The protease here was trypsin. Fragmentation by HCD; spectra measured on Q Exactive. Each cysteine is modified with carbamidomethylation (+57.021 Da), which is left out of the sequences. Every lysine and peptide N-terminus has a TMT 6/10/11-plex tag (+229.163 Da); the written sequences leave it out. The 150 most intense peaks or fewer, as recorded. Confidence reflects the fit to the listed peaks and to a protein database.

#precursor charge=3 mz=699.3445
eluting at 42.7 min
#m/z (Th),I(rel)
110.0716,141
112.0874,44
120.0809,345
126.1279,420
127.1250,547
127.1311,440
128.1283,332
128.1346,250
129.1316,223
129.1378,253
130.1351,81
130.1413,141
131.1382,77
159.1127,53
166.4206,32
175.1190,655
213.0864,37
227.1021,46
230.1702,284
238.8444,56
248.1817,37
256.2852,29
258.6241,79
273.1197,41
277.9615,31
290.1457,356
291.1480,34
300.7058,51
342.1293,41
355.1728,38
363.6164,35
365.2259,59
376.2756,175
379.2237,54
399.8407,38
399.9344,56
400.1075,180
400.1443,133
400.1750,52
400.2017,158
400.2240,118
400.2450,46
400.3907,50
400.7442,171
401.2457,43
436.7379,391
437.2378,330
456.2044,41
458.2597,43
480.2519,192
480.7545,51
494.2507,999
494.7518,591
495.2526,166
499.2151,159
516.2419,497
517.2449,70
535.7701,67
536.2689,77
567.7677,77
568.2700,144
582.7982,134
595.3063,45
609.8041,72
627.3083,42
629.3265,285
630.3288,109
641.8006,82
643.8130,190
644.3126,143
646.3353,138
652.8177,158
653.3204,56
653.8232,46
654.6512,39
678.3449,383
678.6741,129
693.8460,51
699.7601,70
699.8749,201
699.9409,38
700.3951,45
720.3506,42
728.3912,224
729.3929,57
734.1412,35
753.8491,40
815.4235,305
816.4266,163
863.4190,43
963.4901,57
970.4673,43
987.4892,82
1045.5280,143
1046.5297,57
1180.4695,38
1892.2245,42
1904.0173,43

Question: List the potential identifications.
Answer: RLEEDDM[Oxidation]FSVLPEDR
Conf.: secure, 99%

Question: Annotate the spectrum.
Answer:
112.0874	imm(R-NH3)
120.0809	imm(F)
126.1279	reporter ion
127.1250	reporter ion
127.1311	reporter ion
128.1283	reporter ion
128.1346	reporter ion
129.1316	reporter ion
129.1378	reporter ion
130.1351	reporter ion
130.1413	reporter ion
131.1382	reporter ion
175.1190	y1
227.1021	internal-PE
230.1702	whole tag
258.6241	y4++
273.1197	y2-NH3
290.1457	y2
291.1480	y2 13C
342.1293	internal-PED
379.2237	b4++
436.7379	b5++
437.2378	b5++ 13C
494.2507	b6++
494.7518	b6++ 13C
495.2526	b6++ 13C2
499.2151	y4-NH3
516.2419	y4
517.2449	y4 13C
567.7677	b7++
629.3265	y5
630.3288	y5 13C
728.3912	y6
729.3929	y6 13C
815.4235	y7
816.4266	y7 13C
970.4673	b6-NH3
987.4892	b6
1045.5280	y9-CH4SO
1046.5297	y9-CH4SO 13C